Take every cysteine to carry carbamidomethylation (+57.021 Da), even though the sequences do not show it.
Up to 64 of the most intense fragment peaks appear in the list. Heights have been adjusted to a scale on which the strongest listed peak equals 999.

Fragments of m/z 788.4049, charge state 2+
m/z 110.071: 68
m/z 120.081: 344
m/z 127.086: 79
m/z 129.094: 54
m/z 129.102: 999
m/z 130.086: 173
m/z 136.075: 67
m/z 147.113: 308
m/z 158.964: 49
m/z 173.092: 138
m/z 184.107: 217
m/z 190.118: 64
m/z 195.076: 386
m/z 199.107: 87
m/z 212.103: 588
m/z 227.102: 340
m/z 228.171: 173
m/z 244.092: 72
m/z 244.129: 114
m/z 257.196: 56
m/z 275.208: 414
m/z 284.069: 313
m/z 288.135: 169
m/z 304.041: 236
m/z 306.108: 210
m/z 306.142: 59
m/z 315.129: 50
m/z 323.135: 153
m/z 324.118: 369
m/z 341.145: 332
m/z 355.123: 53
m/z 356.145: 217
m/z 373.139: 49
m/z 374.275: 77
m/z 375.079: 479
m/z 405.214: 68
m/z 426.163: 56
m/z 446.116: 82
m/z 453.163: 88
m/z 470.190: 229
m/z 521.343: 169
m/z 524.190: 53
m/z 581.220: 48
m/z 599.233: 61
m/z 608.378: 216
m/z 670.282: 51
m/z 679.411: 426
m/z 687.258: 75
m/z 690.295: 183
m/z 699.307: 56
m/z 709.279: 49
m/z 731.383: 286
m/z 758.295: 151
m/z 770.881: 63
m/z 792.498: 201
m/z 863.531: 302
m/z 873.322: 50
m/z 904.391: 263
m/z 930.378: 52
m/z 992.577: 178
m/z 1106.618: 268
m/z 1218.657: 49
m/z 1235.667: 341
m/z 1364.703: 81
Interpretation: NPEENEAIASFVKK
How sure: firm
Formula: C69H110N18O24 | Mass error: +0.8 ppm | Bond coverage: 13 of 13
What each peak is: y1 = 147.113, y2 = 275.208, y3 = 374.275, y4 = 521.343, y5 = 608.378, y6 = 679.411, y7 = 792.498, y8 = 863.531, y9 = 992.577, y10 = 1106.618, y11 = 1235.667, y12 = 1364.703, y13(2+) = 731.383, b2 = 212.103, b3 = 341.145, b4 = 470.190, y1-H2O = 129.102, y1-NH3 = 130.086, y2-H2O = 257.196, b2-NH3 = 195.076, b3-H2O = 323.135, b3-NH3 = 324.118, b4-NH3 = 453.163, a2 = 184.107, int. PE-CO = 199.107, int. PE = 227.102, int. VK = 228.171, int. EN = 244.092, int. ASF-H2O = 288.135, int. ASF = 306.142, int. NEA = 315.129, int. PEE = 356.145, int. ASFV = 405.214, int. PEENE = 599.233, Imm-F = 120.081

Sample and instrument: The specimen is from Homo sapiens. Conditions of this sample: material: lung tissue; clinical group: adjacent non-tumor lung; method: label-free LC-MS/MS, Q Exactive, basic reversed-phase fractionation; fraction: bRPLC fraction 10. The digesting enzyme was trypsin. Tandem mass spectra were obtained by HCD.